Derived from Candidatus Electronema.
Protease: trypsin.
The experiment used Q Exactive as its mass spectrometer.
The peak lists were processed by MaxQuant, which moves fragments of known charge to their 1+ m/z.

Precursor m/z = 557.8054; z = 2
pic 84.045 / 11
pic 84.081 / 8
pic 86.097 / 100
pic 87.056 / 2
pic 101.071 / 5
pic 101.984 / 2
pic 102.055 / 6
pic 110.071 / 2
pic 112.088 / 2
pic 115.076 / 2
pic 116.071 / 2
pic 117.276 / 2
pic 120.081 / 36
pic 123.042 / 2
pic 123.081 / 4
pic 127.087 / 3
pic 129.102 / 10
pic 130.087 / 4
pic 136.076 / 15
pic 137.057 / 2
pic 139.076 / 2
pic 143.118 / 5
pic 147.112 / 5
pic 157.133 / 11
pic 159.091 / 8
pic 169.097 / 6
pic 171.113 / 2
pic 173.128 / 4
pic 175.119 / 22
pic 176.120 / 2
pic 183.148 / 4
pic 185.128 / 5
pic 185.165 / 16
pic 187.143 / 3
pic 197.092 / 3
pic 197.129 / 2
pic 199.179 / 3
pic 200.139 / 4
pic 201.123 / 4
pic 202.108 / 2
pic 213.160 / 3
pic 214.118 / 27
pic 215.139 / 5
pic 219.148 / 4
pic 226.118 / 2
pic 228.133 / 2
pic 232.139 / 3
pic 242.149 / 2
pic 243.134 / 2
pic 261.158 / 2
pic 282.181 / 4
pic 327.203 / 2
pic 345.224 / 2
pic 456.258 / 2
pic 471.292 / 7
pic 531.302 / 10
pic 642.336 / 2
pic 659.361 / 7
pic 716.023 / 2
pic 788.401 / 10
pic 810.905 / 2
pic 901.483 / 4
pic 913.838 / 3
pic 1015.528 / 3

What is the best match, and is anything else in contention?
VNLEQWIGR
Probability: 99%

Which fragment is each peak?
ion	m/z
y1	175.119
y2	232.139
y3	345.224
y4	531.302
y5	659.361
y6	788.401
y7	901.483
y8	1015.528
b2	214.118
b3	327.203
y5-NH3	642.336
b2-NH3	197.092
int IG-CO	143.118
int IG	171.113
int NL-CO	200.139
int LE-CO	215.139
int NL	228.133
int LE	243.134
immonium E-H2O	84.045
immonium L/I	86.097
immonium N	87.056
immonium Q	101.071
immonium E	102.055
immonium R-NH3	112.088
immonium W	159.091

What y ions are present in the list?
y1, y2, y3, y4, y5, y6, y7 and y8.